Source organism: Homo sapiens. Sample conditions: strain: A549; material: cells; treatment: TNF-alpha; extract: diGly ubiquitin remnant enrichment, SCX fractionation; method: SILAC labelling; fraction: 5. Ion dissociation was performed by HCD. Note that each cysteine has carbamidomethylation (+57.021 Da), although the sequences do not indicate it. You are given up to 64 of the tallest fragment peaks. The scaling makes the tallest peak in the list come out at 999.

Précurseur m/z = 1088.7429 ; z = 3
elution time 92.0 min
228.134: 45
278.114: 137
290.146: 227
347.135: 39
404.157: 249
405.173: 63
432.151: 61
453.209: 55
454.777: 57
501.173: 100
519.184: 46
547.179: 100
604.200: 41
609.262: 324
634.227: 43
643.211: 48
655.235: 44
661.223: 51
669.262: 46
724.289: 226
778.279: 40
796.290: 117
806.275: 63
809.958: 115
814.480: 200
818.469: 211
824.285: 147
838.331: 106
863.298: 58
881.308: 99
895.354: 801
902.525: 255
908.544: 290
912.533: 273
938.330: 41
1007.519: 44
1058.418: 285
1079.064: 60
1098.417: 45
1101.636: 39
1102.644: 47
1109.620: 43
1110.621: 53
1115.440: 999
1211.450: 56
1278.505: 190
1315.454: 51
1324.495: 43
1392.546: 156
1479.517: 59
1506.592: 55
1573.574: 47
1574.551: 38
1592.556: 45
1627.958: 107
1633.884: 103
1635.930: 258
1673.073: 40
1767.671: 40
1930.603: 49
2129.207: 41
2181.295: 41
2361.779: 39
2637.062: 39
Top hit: [+42.0106]-GDGYDGGYGGFDDYGGYNNYGYGNDGFDDR (strong, 90%)
Mass error: +4.4 ppm | Intensity explained: 46% | Protein match: Heterogeneous nuclear ribonucleoprotein H3 (HNRNPH3, P31942) | Protein positions: 140-169 | Protein's organism: Homo sapiens | Observed mass: 3263.207 Da | Stretches of unproven order: G1-Y17, G26-F27, D29-R30
Peak assignments:
228.134: 45 (?)
278.114: 137 (internal YN)
290.146: 227 (y2+)
347.135: 39 (?)
404.157: 249 (?)
405.173: 63 (y3+)
432.151: 61 (?)
453.209: 55 (?)
454.777: 57 (?)
501.173: 100 (?)
519.184: 46 (?)
547.179: 100 (?)
604.200: 41 (?)
609.262: 324 (y5+)
634.227: 43 (?)
643.211: 48 (?)
655.235: 44 (?)
661.223: 51 (?)
669.262: 46 (?)
724.289: 226 (y6+)
778.279: 40 (?)
796.290: 117 (?)
806.275: 63 (?)
809.958: 115 (?)
814.480: 200 (?)
818.469: 211 (?)
824.285: 147 (?)
838.331: 106 (y7+)
863.298: 58 (?)
881.308: 99 (?)
895.354: 801 (y8+)
902.525: 255 (?)
908.544: 290 (?)
912.533: 273 (?)
938.330: 41 (?)
1007.519: 44 (?)
1058.418: 285 (y9+)
1079.064: 60 (?)
1098.417: 45 (y10-NH3+)
1101.636: 39 (?)
1102.644: 47 (?)
1109.620: 43 (?)
1110.621: 53 (?)
1115.440: 999 (y10+)
1211.450: 56 (?)
1278.505: 190 (y11+)
1315.454: 51 (?)
1324.495: 43 (?)
1392.546: 156 (y12+)
1479.517: 59 (?)
1506.592: 55 (y13+)
1573.574: 47 (?)
1574.551: 38 (?)
1592.556: 45 (?)
1627.958: 107 (?)
1633.884: 103 (?)
1635.930: 258 (?)
1673.073: 40 (?)
1767.671: 40 (?)
1930.603: 49 (?)
2129.207: 41 (?)
2181.295: 41 (?)
2361.779: 39 (?)
2637.062: 39 (?)